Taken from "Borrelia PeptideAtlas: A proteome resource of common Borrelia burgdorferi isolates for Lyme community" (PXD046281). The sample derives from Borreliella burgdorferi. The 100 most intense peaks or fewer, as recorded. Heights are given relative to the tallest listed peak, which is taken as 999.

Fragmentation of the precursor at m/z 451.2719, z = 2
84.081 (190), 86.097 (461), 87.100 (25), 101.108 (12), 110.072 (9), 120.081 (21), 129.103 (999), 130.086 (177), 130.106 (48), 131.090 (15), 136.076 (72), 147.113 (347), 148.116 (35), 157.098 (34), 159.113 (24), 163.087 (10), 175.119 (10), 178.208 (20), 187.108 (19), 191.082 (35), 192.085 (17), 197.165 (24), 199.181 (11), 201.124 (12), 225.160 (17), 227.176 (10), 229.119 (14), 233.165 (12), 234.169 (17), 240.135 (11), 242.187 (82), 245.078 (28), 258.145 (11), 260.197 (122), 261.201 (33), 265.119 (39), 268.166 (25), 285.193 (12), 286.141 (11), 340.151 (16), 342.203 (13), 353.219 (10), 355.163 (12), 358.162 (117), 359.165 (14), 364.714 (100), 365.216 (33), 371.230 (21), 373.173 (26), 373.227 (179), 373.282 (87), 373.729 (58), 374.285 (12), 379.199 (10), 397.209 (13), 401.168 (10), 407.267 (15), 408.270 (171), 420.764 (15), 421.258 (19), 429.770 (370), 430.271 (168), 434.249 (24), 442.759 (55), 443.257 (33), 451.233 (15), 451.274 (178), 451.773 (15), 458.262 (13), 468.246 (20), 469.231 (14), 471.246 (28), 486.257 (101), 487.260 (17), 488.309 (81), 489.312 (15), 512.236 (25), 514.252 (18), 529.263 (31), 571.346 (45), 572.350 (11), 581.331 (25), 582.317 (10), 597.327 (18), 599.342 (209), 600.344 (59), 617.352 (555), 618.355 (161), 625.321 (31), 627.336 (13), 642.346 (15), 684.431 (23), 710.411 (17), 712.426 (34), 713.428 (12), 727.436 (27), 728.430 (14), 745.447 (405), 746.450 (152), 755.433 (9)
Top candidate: KERN[Deamidated]ILK
Match probability: 0.90
Close rivals: none in contention
Elemental formula: C39H72N12O12; Theoretical neutral mass: 900.5393 Da; Precursor error: -11.1 ppm; Bonds covered: 5 of 6; Observed mass: 900.529 Da
Annotation:
* 129.103 = y1-H2O
* 86.097 = immonium L/I
* 147.113 = y1
* 84.081 = immonium K-NH3
* 451.274 = prec++
* 130.086 = y1-NH3
* 260.197 = y2
* 373.282 = y3
* 242.187 = y2-H2O
* 488.309 = y4
* 130.106 = y1-H2O 13C
* 148.116 = y1 13C
* 261.201 = y2 13C
* 87.100 = immonium L/I 13C
* 451.773 = prec++ 13C
* 489.312 = y4 13C
* 131.090 = y1-NH3 13C
* 342.203 = internal-N[Deamidated]IL
* 374.285 = y3 13C
* 101.108 = a1
* 258.145 = b2
* 240.135 = b2-H2O